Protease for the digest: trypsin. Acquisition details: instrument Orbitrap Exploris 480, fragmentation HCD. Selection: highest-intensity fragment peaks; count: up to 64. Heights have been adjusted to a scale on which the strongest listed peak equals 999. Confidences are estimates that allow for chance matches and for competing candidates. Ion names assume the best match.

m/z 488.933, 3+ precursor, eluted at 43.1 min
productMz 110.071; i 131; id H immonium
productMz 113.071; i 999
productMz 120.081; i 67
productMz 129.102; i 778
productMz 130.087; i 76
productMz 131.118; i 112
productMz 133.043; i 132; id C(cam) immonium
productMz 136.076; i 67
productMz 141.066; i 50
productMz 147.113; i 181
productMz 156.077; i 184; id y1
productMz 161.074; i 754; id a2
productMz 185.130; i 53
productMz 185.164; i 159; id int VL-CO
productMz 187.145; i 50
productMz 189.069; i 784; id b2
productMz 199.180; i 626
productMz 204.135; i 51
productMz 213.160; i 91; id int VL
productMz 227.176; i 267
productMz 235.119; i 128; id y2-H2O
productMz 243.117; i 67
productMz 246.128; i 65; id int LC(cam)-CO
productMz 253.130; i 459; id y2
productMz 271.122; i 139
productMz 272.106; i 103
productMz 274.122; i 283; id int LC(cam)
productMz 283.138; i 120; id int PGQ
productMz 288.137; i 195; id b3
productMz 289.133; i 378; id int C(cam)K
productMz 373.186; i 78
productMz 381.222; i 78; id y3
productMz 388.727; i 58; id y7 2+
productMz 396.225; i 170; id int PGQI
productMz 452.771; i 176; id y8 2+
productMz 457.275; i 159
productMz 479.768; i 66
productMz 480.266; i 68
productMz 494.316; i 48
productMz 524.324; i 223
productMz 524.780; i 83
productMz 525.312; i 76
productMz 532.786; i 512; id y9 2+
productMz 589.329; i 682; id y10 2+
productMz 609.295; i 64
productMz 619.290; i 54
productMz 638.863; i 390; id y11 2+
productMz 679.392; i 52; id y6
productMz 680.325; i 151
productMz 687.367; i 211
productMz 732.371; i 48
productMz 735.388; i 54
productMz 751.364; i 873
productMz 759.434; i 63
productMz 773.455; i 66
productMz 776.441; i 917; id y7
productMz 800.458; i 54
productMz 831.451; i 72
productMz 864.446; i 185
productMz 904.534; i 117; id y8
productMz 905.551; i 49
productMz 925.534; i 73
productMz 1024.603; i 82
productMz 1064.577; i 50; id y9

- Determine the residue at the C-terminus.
  Histidine (H)

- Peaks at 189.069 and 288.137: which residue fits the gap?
  The peaks are 99.068 apart, matching valine (V) with residue mass 99.068.

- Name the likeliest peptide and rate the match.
  GMVLC(cam)KPGQIKPH (99%)

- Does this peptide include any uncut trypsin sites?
  Missed sites: 0.

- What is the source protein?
  Elongation factor Tu (tuf, Q8A463, Bacteroides thetaiotaomicron), residues 290 to 302 (other genes whose proteins hold it: 2).

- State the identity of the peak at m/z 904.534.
  The annotation at m/z 904.534 is y8, which stands for the last 8 residues (KPGQIKPH), charge 1+.